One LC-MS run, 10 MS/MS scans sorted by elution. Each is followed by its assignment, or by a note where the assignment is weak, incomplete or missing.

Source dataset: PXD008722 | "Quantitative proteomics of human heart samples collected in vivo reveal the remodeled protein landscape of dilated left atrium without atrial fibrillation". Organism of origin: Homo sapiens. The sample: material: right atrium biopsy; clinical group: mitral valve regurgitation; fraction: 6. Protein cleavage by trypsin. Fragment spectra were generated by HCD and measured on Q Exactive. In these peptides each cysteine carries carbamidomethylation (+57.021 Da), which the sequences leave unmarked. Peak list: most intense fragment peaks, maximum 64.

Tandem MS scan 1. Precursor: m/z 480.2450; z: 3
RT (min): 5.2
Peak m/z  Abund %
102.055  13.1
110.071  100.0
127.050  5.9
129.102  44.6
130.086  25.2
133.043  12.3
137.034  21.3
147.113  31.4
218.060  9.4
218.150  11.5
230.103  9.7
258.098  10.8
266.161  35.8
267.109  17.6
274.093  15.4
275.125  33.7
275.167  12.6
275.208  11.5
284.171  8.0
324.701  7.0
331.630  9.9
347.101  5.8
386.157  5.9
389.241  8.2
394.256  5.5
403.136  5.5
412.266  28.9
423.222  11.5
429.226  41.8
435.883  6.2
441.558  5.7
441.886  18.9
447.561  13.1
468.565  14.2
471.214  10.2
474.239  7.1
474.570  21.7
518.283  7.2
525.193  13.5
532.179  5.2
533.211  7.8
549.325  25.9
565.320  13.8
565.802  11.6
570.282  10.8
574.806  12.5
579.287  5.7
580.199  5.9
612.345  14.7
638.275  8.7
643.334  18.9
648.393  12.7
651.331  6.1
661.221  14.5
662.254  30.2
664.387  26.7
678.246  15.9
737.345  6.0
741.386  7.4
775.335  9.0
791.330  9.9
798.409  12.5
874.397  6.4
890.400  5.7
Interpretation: unidentified

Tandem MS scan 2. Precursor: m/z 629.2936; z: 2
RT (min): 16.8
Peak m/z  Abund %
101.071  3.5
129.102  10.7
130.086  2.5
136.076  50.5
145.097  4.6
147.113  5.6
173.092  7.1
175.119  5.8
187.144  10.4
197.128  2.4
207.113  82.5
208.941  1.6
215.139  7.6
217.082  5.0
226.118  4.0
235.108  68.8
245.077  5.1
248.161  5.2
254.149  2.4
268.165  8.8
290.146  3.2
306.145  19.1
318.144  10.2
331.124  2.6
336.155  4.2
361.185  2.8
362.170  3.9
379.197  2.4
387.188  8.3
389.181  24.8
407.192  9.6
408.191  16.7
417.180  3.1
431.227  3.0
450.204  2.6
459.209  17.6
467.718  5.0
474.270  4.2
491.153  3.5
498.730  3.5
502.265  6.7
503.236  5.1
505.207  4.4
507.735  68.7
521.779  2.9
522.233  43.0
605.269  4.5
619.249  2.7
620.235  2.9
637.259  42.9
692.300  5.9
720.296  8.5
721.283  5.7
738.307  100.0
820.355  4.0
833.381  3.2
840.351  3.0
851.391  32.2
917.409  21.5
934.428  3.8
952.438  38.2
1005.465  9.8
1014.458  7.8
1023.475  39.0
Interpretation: AYATITN[Deamidated]NCTK
Certainty: 98%
PTMs: deamidation on N7 | Molecular formula: C52H84N14O20S | Explained intensity: 78% | Bond coverage: 9 of 10 | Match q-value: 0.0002 | Source protein: Titin (TTN, Q8WZ42) | Taxon: Homo sapiens
Explained peaks: 129.102: y1-H2O, 130.086: y1-NH3, 136.076: immonium Y, 145.097: int AT-CO, 147.113: y1, 173.092: int AT, 187.144: int TI-CO, 197.128: int TI-H2O, 207.113: a2, 215.139: int TI, 217.082: int TN[Deamidated], 235.108: b2, 248.161: y2, 306.145: b3, 318.144: int YAT-H2O, 331.124: int TN[Deamidated]N, 336.155: int YAT, 379.197: a4, 389.181: b4-H2O, 407.192: b4, 408.191: y3, 467.718: y8-H2O^2, 491.153: int TN[Deamidated]NC, 502.265: b5-H2O, 503.236: y9-H2O^2, 505.207: y4-NH3, 522.233: y4, 619.249: y5-H2O, 620.235: y5-NH3, 637.259: y5, 720.296: y6-H2O, 721.283: y6-NH3, 738.307: y6, 851.391: y7, 934.428: y8-H2O, 952.438: y8, 1005.465: y9-H2O, 1023.475: y9

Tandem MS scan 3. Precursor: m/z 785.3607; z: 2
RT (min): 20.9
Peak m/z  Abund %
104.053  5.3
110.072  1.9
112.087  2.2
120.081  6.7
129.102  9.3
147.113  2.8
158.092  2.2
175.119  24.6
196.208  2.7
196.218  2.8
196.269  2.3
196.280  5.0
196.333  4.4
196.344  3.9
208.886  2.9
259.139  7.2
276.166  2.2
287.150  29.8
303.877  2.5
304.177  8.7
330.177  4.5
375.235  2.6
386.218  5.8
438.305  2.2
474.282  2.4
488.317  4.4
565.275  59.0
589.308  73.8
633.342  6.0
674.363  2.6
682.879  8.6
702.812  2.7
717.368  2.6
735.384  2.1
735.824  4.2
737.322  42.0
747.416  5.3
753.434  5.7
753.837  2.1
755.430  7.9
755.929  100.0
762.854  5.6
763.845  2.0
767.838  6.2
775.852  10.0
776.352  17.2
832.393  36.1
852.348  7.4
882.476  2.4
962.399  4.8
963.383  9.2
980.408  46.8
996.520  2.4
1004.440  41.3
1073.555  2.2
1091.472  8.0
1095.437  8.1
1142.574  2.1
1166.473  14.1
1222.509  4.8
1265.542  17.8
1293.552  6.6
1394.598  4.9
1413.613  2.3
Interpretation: FRVADQDGDSMATR picked at isotope +1
Certainty: 99%
PTMs: none | Molecular formula: C63H101N21O24S | Explained intensity: 70% | Bond coverage: 11 of 13 | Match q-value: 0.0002 | Source protein: Reticulocalbin-3 (RCN3, Q96D15) | Taxon: Homo sapiens
Explained peaks: 104.053: immonium M, 112.087: immonium R-NH3, 120.081: immonium F, 158.092: y1-NH3, 175.119: y1, 259.139: y2-NH3, 276.166: y2, 287.150: b2-NH3, 304.177: b2, 330.177: y3-NH3, 386.218: b3-NH3, 474.282: b4, 565.275: y5, 589.308: b5, 702.812: y13-NH3^2, 717.368: b6, 737.322: y7, 775.852: precursor-H2O^2, 776.352: precursor-NH3^2, 832.393: b7, 852.348: y8, 962.399: y9-H2O, 963.383: y9-NH3, 980.408: y9, 1004.440: b9, 1091.472: b10, 1095.437: y10, 1166.473: y11, 1222.509: b11, 1265.542: y12, 1293.552: b12, 1394.598: b13

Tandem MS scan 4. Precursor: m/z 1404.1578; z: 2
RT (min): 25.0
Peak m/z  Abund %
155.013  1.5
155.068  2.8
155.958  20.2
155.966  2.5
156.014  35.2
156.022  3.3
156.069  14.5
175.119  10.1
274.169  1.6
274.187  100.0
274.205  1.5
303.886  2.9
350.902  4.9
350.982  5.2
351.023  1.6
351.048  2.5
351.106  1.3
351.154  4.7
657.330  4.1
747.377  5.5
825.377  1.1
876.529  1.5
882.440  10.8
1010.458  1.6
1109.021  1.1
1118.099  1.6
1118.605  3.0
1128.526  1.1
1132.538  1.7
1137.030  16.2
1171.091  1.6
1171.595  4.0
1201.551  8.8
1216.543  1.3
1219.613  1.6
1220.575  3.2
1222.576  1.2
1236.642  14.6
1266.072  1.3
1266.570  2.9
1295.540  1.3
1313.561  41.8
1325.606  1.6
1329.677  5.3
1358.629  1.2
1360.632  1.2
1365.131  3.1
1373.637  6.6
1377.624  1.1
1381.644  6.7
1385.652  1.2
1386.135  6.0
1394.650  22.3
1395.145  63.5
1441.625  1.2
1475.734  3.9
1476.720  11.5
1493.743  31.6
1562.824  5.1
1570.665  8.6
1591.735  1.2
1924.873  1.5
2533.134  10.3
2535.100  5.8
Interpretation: KFEEGSFANSTDQEPTRPQPGGGDVR picked at isotope +1
Certainty: 90%
PTMs: none | Molecular formula: C118H180N36O44 | Explained intensity: 69% | Bond coverage: 12 of 25 | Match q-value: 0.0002 | Source protein: Xin actin-binding repeat-containing protein 1 (XIRP1, Q702N8) | Taxon: Homo sapiens
Explained peaks: 175.119: y1, 274.187: y2, 657.330: y7, 747.377: y14^2, 825.377: b7, 882.440: y9, 1010.458: b9, 1128.526: y22-NH3^2, 1137.030: y22^2, 1201.551: y23^2, 1219.613: y12-NH3, 1236.642: y12, 1266.072: y24^2, 1266.570: y24^2+i, 1313.561: b12, 1394.650: precursor-H2O^2, 1395.145: precursor-NH3^2, 1441.625: b13, 1475.734: y14-H2O, 1476.720: y14-NH3, 1493.743: y14, 1570.665: b14, 1591.735: y15-NH3, 1924.873: b17, 2533.134: b24

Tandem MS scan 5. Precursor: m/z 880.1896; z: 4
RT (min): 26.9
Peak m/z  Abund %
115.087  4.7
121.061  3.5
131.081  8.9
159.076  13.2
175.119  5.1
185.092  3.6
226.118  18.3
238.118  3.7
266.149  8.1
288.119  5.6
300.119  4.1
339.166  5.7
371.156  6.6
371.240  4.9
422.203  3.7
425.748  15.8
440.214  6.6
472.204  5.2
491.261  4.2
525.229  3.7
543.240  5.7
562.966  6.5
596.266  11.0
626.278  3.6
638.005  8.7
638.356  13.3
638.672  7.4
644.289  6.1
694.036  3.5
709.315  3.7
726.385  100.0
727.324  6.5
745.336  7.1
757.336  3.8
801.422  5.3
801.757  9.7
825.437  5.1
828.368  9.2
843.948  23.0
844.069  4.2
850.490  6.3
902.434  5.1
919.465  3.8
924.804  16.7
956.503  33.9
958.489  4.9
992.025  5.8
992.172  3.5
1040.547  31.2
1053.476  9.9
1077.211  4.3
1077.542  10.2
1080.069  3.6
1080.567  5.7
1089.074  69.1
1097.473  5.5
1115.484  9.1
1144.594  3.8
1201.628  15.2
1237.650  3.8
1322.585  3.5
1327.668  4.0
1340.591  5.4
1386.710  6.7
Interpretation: SAEPSATTPSDAPQPPAPQPAQDKAPEPRPEPVR picked at isotope +1
Certainty: 90%
PTMs: none | Molecular formula: C151H238N44O53 | Explained intensity: 86% | Bond coverage: 16 of 33 | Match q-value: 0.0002 | Source protein: Striated muscle preferentially expressed protein kinase (SPEG, Q15772) | Taxon: Homo sapiens
Explained peaks: 131.081: a2, 159.076: b2, 175.119: y1, 185.092: int PS, 226.118: int PQ, 266.149: int PPA, 288.119: b3, 300.119: int PSD, 371.156: int PSDA, 371.240: y3, 425.748: y7^2, 472.204: b5, 491.261: int PQPPA, 525.229: b6-H2O, 543.240: b6, 562.966: y15^3, 596.266: int PSDAPQ, 626.278: b7-H2O, 638.005: y17^3, 638.356: y11^2, 644.289: b7, 694.036: y19^3, 726.385: y20^3, 727.324: b8-H2O, 745.336: b8, 801.422: y22^3, 801.757: y22^3+i, 843.948: y15^2, 850.490: y7, 924.804: y26^3, 956.503: y17^2, 958.489: y27^3, 992.025: y18^2, 992.172: y28^3, 1040.547: y19^2, 1077.211: y31^3, 1077.542: y31^3+i, 1080.069: y20-H2O^2, 1080.567: y20-NH3^2, 1089.074: y20^2, 1097.473: b12-H2O, 1115.484: b12, 1144.594: y21-NH3^2, 1201.628: y22^2, 1322.585: b14-H2O, 1340.591: b14, 1386.710: y26^2

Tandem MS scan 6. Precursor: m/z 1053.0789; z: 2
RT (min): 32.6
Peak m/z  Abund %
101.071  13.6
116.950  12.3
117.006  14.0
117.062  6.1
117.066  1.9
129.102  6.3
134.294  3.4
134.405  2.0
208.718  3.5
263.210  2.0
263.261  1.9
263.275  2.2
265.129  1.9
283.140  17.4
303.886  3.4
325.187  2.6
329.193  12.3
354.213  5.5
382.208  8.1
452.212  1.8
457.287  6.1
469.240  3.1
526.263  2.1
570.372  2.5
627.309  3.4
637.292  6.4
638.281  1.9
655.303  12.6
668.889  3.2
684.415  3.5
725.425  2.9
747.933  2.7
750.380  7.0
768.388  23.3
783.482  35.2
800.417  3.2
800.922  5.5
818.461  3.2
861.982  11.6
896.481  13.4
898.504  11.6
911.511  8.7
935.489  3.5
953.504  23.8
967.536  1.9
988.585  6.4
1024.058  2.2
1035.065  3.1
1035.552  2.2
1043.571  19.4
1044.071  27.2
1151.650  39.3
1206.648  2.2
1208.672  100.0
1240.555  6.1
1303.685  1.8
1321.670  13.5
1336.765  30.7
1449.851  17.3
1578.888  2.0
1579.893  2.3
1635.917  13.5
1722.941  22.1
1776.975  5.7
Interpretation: GPQVSGELKGPGVDVNLKGPR picked at isotope +1
Certainty: 99%
PTMs: none | Molecular formula: C91H154N28O29 | Explained intensity: 85% | Bond coverage: 15 of 20 | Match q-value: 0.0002 | Source protein: Neuroblast differentiation-associated protein AHNAK (AHNAK, Q09666) | Taxon: Homo sapiens
Explained peaks: 101.071: immonium Q, 265.129: b3-H2O, 283.140: b3, 325.187: int PQV, 329.193: y3, 354.213: a4, 382.208: b4, 452.212: b5-NH3, 457.287: y4, 469.240: b5, 526.263: b6, 570.372: y5, 627.309: a7, 637.292: b7-H2O, 638.281: b7-NH3, 655.303: b7, 668.889: y13^2, 684.415: y6, 725.425: y14^2, 750.380: b8-H2O, 768.388: b8, 783.482: y7, 818.461: y16^2, 861.982: y17^2, 896.481: b9, 898.504: y8, 911.511: y18^2, 935.489: b10-H2O, 953.504: b10, 1024.058: y20^2, 1043.571: precursor-H2O^2, 1044.071: precursor-NH3^2, 1151.650: y11, 1206.648: b13, 1208.672: y12, 1321.670: b14, 1336.765: y13, 1449.851: y14, 1578.888: y15, 1579.893: y15+i, 1635.917: y16, 1722.941: y17

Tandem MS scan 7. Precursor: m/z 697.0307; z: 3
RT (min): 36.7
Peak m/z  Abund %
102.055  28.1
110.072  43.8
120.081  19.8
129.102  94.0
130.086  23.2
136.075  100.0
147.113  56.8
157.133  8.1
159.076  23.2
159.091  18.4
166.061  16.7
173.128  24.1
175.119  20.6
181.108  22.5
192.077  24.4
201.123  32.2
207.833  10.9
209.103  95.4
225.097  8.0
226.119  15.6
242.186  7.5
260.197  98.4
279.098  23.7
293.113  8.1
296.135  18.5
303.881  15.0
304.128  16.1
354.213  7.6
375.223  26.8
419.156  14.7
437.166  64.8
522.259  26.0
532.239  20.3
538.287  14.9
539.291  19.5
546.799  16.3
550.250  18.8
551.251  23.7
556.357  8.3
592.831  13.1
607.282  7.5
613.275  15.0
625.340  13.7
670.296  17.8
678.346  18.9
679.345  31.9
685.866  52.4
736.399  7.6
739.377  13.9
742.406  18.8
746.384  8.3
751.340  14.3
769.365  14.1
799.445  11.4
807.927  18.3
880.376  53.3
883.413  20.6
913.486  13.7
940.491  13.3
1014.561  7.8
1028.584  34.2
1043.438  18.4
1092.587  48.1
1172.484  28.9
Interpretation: AHSSMVGVNLPQKAGGFLM[Oxidation]K picked at isotope +1
Certainty: 90%
PTMs: oxidation on M19 | Molecular formula: C91H150N26O26S2 | Explained intensity: 37% | Bond coverage: 9 of 19 | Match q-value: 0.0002 | Source protein: Phosphoglycerate kinase 1 (PGK1, P00558) | Taxon: Homo sapiens
Explained peaks: 110.072: immonium H, 120.081: immonium F, 129.102: y1-H2O, 130.086: y1-NH3, 147.113: y1, 181.108: a2, 209.103: b2, 296.135: b3, 354.213: int PQK, 538.287: y10-NH3^2, 539.291: int PQKAGG, 546.799: y10^2, 613.275: b6, 670.296: b7, 739.377: y7, 769.365: b8, 883.413: b9, 940.491: y18^2, 1028.584: y10-CH4SO, 1092.587: y10

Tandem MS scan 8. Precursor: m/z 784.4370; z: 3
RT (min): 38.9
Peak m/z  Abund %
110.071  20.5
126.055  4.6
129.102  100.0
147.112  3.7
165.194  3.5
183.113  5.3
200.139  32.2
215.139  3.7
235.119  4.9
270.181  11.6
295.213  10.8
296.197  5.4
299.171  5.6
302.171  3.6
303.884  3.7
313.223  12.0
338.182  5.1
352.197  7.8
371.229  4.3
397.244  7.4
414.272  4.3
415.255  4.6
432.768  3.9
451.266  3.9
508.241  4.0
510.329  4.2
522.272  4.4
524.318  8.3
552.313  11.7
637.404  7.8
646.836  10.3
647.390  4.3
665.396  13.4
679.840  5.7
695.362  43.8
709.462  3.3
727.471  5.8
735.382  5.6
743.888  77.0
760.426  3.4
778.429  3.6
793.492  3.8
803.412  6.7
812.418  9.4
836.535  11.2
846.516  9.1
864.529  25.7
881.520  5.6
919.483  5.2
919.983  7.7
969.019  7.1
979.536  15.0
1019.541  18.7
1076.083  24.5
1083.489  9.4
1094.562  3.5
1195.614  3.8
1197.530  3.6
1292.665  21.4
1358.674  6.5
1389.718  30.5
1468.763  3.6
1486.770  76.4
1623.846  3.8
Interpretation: AKLTVTLHPPPTDSTLRPMFK picked at isotope +1
Certainty: 99%
PTMs: none | Molecular formula: C107H176N28O29S | Explained intensity: 84% | Bond coverage: 14 of 20 | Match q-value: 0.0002 | Source protein: Titin (TTN, Q8WZ42) | Taxon: Homo sapiens
Explained peaks: 110.071: immonium H, 129.102: y1-H2O, 147.112: y1, 183.113: b2-NH3, 200.139: b2, 215.139: int LT, 235.119: int HP, 295.213: b3-H2O, 296.197: b3-NH3, 302.171: int TVT, 313.223: b3, 352.197: int TLH, 397.244: b4-NH3, 414.272: b4, 415.255: int LTVT, 432.768: b8^2, 451.266: int VTLH, 508.241: int PPPTD, 522.272: y4, 646.836: y11^2, 695.362: y12^2, 709.462: b7-H2O, 727.471: b7, 735.382: y13-NH3^2, 743.888: y13^2, 760.426: y20^3, 778.429: precursor-NH3^3, 803.412: y14-H2O^2, 812.418: y14^2, 836.535: a8, 846.516: b8-H2O, 864.529: b8, 919.483: y16^2, 919.983: y16^2+i, 969.019: y17^2, 979.536: y8, 1019.541: y18^2, 1076.083: y19^2, 1094.562: y9, 1195.614: y10, 1292.665: y11, 1389.718: y12, 1468.763: y13-H2O, 1486.770: y13

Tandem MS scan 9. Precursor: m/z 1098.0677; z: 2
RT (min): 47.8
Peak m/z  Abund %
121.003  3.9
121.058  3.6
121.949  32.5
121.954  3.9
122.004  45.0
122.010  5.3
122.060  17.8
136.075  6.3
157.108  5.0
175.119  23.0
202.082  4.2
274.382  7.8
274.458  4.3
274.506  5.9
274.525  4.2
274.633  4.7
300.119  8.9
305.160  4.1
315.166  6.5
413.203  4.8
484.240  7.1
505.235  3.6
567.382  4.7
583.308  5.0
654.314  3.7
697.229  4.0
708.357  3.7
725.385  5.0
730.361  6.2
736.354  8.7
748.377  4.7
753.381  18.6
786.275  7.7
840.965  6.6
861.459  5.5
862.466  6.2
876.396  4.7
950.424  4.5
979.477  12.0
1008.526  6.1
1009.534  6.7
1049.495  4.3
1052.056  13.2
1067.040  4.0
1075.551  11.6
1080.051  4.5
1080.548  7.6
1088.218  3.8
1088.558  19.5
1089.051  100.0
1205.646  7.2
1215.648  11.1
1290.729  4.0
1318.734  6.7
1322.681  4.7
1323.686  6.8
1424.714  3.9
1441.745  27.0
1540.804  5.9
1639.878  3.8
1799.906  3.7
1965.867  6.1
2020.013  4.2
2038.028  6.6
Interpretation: RTHCVVPELIIGNGYYFR picked at isotope +1
Certainty: 99%
PTMs: only the fixed ones | Molecular formula: C100H152N28O26S | Explained intensity: 49% | Bond coverage: 9 of 17 | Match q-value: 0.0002 | Source protein: Myosin-binding protein C, cardiac-type (MYBPC3, Q14896) | Taxon: Homo sapiens
Explained peaks: 136.075: immonium Y, 157.108: y1-H2O, 175.119: y1, 305.160: y2-NH3, 654.314: b5, 725.385: a6, 736.354: b6-NH3, 753.381: b6, 876.396: y7, 979.477: b8, 1088.558: precursor-H2O^2, 1089.051: precursor-NH3^2, 1205.646: b10, 1215.648: y10, 1290.729: a11, 1318.734: b11, 1424.714: y12-NH3, 1441.745: y12, 1540.804: y13, 1639.878: y14, 1799.906: y15, 2020.013: b17, 2038.028: y17

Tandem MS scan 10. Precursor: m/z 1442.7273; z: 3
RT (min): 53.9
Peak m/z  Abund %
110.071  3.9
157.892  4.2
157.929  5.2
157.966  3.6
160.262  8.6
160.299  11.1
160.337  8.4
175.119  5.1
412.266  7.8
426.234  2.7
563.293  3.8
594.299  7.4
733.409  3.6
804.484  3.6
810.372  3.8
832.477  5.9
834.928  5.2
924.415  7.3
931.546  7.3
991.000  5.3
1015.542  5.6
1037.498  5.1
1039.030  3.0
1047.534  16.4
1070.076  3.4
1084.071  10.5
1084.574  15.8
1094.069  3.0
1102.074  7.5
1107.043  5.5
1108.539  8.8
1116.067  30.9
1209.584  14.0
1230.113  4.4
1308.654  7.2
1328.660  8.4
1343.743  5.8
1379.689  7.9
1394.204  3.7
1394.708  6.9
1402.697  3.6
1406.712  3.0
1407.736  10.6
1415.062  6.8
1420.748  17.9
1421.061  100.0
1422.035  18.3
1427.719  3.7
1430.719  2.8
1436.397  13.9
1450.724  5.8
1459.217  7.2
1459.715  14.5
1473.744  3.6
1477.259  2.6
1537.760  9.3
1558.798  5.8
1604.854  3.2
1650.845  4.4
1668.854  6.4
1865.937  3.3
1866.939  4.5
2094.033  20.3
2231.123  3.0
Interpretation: RAALPSHVVTM[Oxidation]LDNFPTNLHPMSQLSAAVTALNSESNFAR picked at isotope +2
Certainty: 99%
PTMs: oxidation on M11 | Molecular formula: C187H299N55O59S2 | Explained intensity: 52% | Bond coverage: 23 of 39 | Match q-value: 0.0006 | Source protein: Citrate synthase, mitochondrial (CS, O75390) | Taxon: Homo sapiens
Explained peaks: 110.071: immonium H, 175.119: y1, 412.266: b4, 426.234: int PTNL, 563.293: int PTNLH, 594.299: y5, 733.409: b7, 804.484: a8, 810.372: y7, 832.477: b8, 834.928: b15^2, 924.415: y8, 931.546: b9, 991.000: b18^2, 1037.498: y9, 1039.030: b19-NH3^2, 1047.534: b19^2, 1107.043: y21-H2O^2, 1108.539: y10, 1116.067: b20^2, 1209.584: y11, 1230.113: b22^2, 1308.654: y12, 1328.660: y25^2, 1343.743: b13-CH4SO, 1379.689: y13, 1394.204: b25^2, 1394.708: b25^2+i, 1407.736: b13, 1450.724: y14, 1459.217: y27^2, 1459.715: y27^2+i, 1537.760: y15, 1604.854: b15-CH4SO, 1650.845: y16, 1668.854: b15, 1865.937: y18, 1866.939: b17, 2094.033: y20, 2231.123: b20